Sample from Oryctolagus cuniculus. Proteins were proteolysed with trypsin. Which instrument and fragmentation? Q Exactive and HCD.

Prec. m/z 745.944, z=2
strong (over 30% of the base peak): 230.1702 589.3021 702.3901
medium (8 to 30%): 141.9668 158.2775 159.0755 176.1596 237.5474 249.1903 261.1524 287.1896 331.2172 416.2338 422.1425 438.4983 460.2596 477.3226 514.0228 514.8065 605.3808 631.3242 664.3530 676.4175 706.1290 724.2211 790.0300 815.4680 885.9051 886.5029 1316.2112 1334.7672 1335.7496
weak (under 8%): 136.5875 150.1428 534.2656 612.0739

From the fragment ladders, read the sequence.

The precursor ion (m/z 745.944, charge 2+) has a neutral mass of 1489.873 Da.

y ladder from the C-terminus, baseline water + proton = 19.018:
y2 477.3226: +458.3048 = perhaps K(+229.16) + T (order unknown)
y3 605.3808: +128.0582 = Q
y4 676.4175: +71.0367 = A
From the last y ion to the intact peptide (MH+): 814.46 = a gap, not read here

b ladder as read from the N-terminus, with a proton (1.007) as the base:
b1 331.2172: +330.2099 = T with the terminal +229.16
b2 460.2596: +129.0424 = E
b3 589.3021: +129.0425 = E
b4 702.3901: +113.0880 = L/I
b5 815.4680: +113.0779 = L/I
b6 886.5029: +71.0349 = A
Taking water and the last b ion from MH+ leaves 586.37 = a gap, not read here

Partial sequence: (tmt)-TEELLAQ<gap 458.3048>. L stands for leucine or isoleucine, which have the same mass.

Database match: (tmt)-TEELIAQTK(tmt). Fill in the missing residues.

- TK(tmt): calculated 458.306, observed 458.3048
The whole peptide comes to 1489.876 Da, against 1489.873 measured.

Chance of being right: 0.99
Assignments: 477.3226 -> y2 | 605.3808 -> y3 | 676.4175 -> y4 | 331.2172 -> b1 | 460.2596 -> b2 | 589.3021 -> b3 | 702.3901 -> b4 | 815.4680 -> b5 | 886.5029 -> b6 | 230.1702 -> cleaved tag